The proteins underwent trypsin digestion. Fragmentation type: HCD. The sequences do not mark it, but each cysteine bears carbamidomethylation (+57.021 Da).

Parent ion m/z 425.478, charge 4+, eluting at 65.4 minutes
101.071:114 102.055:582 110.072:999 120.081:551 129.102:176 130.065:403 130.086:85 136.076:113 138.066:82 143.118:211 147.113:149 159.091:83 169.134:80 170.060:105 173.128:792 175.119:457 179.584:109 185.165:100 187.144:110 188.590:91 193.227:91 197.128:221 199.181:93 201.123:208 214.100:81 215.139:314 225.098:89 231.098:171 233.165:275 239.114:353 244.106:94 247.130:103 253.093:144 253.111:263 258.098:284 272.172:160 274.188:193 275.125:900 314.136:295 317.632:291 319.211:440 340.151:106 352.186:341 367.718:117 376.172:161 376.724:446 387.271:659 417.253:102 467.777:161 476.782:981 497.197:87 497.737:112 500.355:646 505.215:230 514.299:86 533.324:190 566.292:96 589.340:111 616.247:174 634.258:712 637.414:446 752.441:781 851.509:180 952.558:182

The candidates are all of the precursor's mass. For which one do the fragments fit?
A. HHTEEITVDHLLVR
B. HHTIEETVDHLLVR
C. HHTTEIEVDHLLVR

Option A, HHTEEITVDHLLVR. b and y ions that find a matching peak: 20 for A, 15 for B and 14 for C.

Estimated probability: 0.99
Marked peaks:
102.055,imm(E)
110.072,imm(H)
138.066,b2++
173.128,internal TV-CO
175.119,y1
179.584,b3-H2O++
187.144,internal IT-CO
188.590,b3++
197.128,internal IT-H2O
201.123,internal TV
215.139,internal IT
225.098,internal DH-CO
231.098,internal TE
239.114,internal HT
244.106,b4-H2O++
247.130,a2
253.093,internal DH
253.111,b4++
274.188,y2
275.125,b2
317.632,b5++
319.211,y5++
367.718,y6-H2O++
376.172,b3
376.724,y6++
387.271,y3
417.253,y7-H2O++
467.777,y8-H2O++
476.782,y8++
497.197,internal HTEE
500.355,y4
505.215,b4
533.324,y9++
616.247,b5-H2O
634.258,b5
637.414,y5
752.441,y6
851.509,y7
952.558,y8